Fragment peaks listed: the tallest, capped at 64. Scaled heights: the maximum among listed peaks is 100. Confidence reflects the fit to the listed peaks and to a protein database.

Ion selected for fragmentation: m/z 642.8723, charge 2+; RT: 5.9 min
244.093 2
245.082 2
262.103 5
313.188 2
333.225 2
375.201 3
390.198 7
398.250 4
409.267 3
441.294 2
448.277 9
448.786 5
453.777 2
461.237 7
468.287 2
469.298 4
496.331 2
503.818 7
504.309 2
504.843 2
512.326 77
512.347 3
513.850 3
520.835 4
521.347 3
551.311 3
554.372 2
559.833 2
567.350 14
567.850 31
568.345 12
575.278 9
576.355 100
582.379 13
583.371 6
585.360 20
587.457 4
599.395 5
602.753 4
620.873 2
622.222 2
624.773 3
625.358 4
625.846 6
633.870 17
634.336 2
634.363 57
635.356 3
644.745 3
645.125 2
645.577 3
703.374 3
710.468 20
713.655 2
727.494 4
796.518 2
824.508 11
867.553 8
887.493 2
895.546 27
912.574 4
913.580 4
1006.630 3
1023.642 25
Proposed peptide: RLQALKNAKQD (very strong)
Modified residues: none; Precursor mass error: -0.7 ppm; Explained intensity: 67%; Backbone bonds with an ion: 7 of 10; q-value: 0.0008; From protein: CAAX prenyl protease 1 homolog (Zmpste24, Q80W54); Residues: 465-475; Measured neutral mass: 1283.730 Da; Residues whose order the peaks leave open: R1-Q3, A4-L5
What each peak is:
y2-H2O 244.09
y2 262.10
int(LQA) 313.19
y3 390.20
b3 398.25
b8++ 448.28
y4 461.24
b9++ 512.33
b10-H2O++ 567.35
y5 575.28
b10++ 576.36
precursor-H2O++ 633.87
precursor-NH3++ 634.36
y6 703.37
b6 710.47
a7 796.52
b7 824.51
a8 867.55
y8 887.49
b8 895.55
b9 1023.64

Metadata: The sample analysed here came from Mus musculus. Sample details: material: liver; extract: endogenous peptide extract. No digest: the peptides were measured without adding a protease. Data acquired on timsTOF HT.